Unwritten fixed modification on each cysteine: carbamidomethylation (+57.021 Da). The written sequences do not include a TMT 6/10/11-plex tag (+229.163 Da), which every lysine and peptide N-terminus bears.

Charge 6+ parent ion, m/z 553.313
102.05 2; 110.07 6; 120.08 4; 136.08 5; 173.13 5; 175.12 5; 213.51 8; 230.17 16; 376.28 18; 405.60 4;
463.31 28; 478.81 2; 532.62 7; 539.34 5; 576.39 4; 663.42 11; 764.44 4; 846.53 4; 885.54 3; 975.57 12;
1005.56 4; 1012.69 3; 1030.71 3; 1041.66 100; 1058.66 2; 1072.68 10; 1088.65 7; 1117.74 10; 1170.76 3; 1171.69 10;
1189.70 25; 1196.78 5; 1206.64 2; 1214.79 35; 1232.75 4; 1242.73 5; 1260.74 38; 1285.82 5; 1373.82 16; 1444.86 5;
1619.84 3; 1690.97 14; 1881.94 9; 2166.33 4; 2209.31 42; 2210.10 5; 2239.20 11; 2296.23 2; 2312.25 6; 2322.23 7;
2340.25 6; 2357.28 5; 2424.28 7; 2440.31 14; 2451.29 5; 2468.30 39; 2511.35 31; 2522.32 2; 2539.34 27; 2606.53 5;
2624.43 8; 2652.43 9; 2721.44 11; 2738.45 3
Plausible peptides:
1. RPGHSLEAEREQFDKTQAISISK (99%)
Mods: only the fixed ones; Elemental formula: C136[13C]12H243N38[15N]3O44; Calculated monoisotopic mass: 3313.8351 Da; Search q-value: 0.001; Protein match: Huntingtin-interacting protein 1-related protein (HIP1R, O75146); Location: 15-37; Order not shown by the fragments: R1-S5, L6-E9, R10-Q12, F13-D14
Fragment ions:
- 102.05: E immonium
- 110.07: H immonium
- 120.08: F immonium
- 230.17: whole tag
- 376.28: y(1)
- 463.31: y(2)
- 576.39: y(3)
- 663.42: y(4)
- 764.44: b(5)
- 1206.64: b(9)
- 1619.84: b(12)
- 1881.94: b(14)
- 2239.20: b(15)
- 2312.25: a(16)
- 2322.23: b(16)-H2O
- 2340.25: b(16)
- 2440.31: a(17)
- 2451.29: b(17)-NH3
- 2468.30: b(17)
- 2511.35: a(18)
- 2522.32: b(18)-NH3
- 2539.34: b(18)
- 2624.43: a(19)
- 2652.43: b(19)
- 2721.44: b(20)-H2O

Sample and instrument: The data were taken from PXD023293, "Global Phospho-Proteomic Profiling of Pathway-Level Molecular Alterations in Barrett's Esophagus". Source species: Homo sapiens. The sample: material: esophageal biopsy; multiplexed: Barrett's esophagus, paired adjacent normal and non-Barrett's control biopsies. Digestion enzyme: trypsin. Instrument used: Q Exactive HF-X. Multiply charged fragments may be listed at their singly charged m/z, since the data were charge-deconvoluted.